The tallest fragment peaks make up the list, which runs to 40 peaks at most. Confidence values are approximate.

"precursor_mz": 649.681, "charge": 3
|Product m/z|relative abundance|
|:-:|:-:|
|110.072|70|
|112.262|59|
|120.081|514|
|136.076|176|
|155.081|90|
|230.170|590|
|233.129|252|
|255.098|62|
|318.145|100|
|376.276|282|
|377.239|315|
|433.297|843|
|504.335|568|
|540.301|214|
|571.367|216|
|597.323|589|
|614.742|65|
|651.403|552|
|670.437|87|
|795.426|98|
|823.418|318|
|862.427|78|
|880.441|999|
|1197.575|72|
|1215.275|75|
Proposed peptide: [TMT6plex]-FYGPEGPYGVFAGK[TMT6plex]
Match confidence: firm
Next best: none
Monoisotopic mass: 1946.0344 Da
Matched intensity: 88%
Backbone bonds with an ion: 10 of 13
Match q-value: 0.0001
Protein match: Membrane-associated progesterone receptor component 1 (pgrmc1, Q5U3G0)
Position in protein: 93-106
Observed mass: 1946.021 Da
Explained peaks:
m/z 880.441: b6
m/z 433.297: y2
m/z 230.170: cleaved tag
m/z 597.323: b3
m/z 504.335: y3
m/z 651.403: y4
m/z 120.081: immonium F
m/z 823.418: b5
m/z 377.239: b1
m/z 376.276: y1
m/z 540.301: b2
m/z 136.076: immonium Y
m/z 318.145: int(YGP)
m/z 795.426: a5
m/z 155.081: int(GP)
m/z 862.427: b6-H2O
m/z 1197.575: b9

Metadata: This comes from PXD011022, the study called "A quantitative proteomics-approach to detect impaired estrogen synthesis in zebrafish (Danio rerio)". The sample was sourced from Danio rerio. Sample details: material: liver; time: 21 days exposure. The protein sample was treated with trypsin for digestion. The peptides were measured on Q Exactive.